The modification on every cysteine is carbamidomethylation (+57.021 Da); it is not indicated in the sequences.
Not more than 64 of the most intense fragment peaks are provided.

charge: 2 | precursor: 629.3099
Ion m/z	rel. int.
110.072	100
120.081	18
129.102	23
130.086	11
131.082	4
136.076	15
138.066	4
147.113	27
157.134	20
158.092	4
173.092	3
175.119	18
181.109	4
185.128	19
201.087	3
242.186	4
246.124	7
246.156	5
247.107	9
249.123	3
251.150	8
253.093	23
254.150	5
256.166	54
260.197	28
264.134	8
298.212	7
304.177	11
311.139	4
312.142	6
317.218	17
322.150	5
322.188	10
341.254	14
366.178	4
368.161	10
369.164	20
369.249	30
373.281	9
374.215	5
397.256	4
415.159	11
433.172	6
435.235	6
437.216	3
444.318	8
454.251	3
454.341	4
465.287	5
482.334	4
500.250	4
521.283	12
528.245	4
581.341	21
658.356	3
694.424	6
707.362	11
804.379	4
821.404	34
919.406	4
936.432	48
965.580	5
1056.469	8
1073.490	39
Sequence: ALHDNWFQAR
Posterior probability: 99%
PTMs: none
Calculated monoisotopic mass: 1256.6051 Da
Error: +0.2 ppm
Backbone bonds with an ion: 8 of 9
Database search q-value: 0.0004
Neutral mass: 1256.605 Da
Residues the ladder does not order: A1-L2
Interpreted peaks: [(110.072, "Imm-H"), (120.081, "Imm-F"), (157.134, "a2"), (158.092, "y1-NH3"), (175.119, "y1"), (185.128, "b2"), (246.156, "y2"), (251.150, "internal LH"), (253.093, "internal HD"), (304.177, "b3-H2O"), (322.188, "b3"), (366.178, "internal LHD"), (374.215, "y3"), (437.216, "b4"), (521.283, "y4"), (528.245, "y8-H2O++"), (707.362, "y5"), (804.379, "y6-NH3"), (821.404, "y6"), (919.406, "y7-NH3"), (936.432, "y7"), (1056.469, "y8-NH3"), (1073.490, "y8")]

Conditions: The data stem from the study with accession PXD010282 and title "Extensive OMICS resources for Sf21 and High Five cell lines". Species in the dataset: Spodoptera frugiperda and Trichoplusia ni. Conditions of this sample: strain: Sf21; material: cells; extract: tryptic peptides, high pH reversed-phase prefractionated; method: MaxQuant Andromeda peak list, HCD FTMS. Digestion protease: trypsin. Fragment peaks have been charge-reduced to 1+ wherever their charge could be determined.